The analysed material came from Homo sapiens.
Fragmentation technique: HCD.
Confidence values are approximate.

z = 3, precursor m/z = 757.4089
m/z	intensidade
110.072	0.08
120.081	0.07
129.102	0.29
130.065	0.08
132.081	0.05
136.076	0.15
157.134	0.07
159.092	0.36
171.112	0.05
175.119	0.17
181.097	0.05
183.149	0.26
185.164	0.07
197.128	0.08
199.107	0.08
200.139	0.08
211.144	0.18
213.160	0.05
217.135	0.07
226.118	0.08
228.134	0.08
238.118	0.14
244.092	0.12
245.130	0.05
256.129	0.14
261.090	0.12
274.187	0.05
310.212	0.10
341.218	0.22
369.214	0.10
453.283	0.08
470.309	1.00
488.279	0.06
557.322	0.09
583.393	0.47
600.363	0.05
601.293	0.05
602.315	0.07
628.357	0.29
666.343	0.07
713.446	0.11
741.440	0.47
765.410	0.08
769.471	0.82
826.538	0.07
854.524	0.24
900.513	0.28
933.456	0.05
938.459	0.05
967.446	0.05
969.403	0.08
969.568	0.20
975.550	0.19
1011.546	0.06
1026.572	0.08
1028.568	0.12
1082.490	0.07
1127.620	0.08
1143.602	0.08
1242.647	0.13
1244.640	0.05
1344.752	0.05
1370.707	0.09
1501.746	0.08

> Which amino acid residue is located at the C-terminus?
Arginine, symbol R.

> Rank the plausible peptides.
{"RTLWAILDGTDQMWLPVVR": 0.99}

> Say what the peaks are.
y4 at 470.309; y6 at 769.471; y5 at 583.393; b6 at 741.440; imm(W) at 159.092; b5 at 628.357; y7 at 900.513; int LP-CO at 183.149; b7 at 854.524; int LP at 211.144; y1 at 175.119; b11 at 1242.647; y8 at 1028.568; int DQ at 244.092; a6 at 713.446; int LPV at 310.212; b4 at 557.322; b12 at 1370.707; b13 at 1501.746; b9 at 1026.572; int PV at 197.128; b10 at 1127.620; y4-NH3 at 453.283; y9 at 1143.602; y8-NH3 at 1011.546; a5 at 600.363; y10 at 1244.640; y2 at 274.187

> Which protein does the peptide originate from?
Phosphoglycerate mutase 2 (PGAM2, P15259), residues 65 to 83.

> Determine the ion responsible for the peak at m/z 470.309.
The signal at m/z 470.309 is annotated y4: the last 4 residues (PVVR), charge 1+.